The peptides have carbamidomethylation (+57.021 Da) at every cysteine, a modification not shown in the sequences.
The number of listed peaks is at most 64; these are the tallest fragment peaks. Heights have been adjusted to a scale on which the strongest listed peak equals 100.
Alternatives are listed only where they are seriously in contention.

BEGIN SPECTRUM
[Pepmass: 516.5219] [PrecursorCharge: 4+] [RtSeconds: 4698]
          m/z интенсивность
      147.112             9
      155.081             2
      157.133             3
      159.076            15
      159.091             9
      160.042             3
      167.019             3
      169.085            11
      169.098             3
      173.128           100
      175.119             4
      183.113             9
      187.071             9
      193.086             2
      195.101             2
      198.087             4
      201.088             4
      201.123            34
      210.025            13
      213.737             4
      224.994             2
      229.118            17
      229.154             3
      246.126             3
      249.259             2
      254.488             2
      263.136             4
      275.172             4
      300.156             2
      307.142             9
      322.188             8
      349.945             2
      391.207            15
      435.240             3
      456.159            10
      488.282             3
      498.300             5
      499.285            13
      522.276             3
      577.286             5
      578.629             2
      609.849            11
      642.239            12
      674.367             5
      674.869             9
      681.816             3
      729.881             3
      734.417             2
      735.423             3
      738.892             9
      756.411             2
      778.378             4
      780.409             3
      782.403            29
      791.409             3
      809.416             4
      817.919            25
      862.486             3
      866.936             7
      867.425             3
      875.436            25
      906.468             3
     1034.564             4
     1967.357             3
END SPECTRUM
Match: SLLDASEEAIKKDLDKCK
ID confidence: 0.99
Mods: only the fixed ones
Formula: C87H151N23O32S
Theoretical neutral mass: 2062.0616 Da
Matched intensity: 62%
Observed mass: 2062.058 Da
Annotation:
y1 147.112
y2 307.142
y3 435.240
y6 778.378
y7 906.468
y8 1034.564
y10++ 609.849
y11++ 674.367
y12++ 738.892
y13++ 782.403
y14++ 817.919
y15++ 875.436
b2 201.123
y12-H2O++ 729.881
y14-NH3++ 809.416
b2-H2O 183.113
a2 173.128
AS internal 159.076
DA internal 187.071
EA internal 201.088
LD internal 229.118
LDA internal 300.156

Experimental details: The specimen is from Homo sapiens. Sample conditions: material: lung tissue; clinical group: adjacent non-malignant lung tissue; method: nanoLC-MS/MS, Q Exactive Plus, data-dependent, label-free. The peptides result from digestion with trypsin. The fragmentation method was HCD.